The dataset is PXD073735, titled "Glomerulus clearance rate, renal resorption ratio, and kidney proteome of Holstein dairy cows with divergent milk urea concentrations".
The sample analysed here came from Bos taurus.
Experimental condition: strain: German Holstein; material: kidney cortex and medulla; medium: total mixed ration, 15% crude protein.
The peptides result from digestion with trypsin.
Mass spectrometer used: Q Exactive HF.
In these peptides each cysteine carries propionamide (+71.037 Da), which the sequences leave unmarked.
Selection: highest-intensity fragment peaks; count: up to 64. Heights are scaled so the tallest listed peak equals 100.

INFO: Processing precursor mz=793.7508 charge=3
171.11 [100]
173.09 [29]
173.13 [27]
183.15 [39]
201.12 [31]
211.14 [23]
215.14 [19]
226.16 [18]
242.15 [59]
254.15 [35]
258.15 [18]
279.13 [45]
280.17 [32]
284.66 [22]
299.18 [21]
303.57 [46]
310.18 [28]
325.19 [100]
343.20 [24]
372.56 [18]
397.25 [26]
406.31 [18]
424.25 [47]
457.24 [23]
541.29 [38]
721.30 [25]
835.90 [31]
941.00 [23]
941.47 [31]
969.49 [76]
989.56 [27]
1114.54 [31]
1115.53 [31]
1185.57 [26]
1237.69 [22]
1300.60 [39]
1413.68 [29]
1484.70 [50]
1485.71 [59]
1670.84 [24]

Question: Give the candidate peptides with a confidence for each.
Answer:
1. AVATVGPISVAIDAGHTSFQFYK (confidence 99%)

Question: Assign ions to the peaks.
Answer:
310.18  y2
457.24  y3
1114.54  y9
1185.57  y10
1300.60  y11
1413.68  y12
1484.70  y13
1670.84  y15
835.90  y15^2
969.49  y18^2
171.11  b2
242.15  b3
343.20  b4
325.19  b4-H2O
424.25  b5-H2O
173.09  int(AT)
173.13  int(TV-CO)
183.15  int(PI-CO)
201.12  int(TV)
211.14  int(PI)
254.15  int(VGP)
258.15  int(TVG)
397.25  int(PISV)

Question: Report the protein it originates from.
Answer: Procathepsin L (CTSL, P25975), residues 239 to 261 (not unique: other genes encoding it, 1).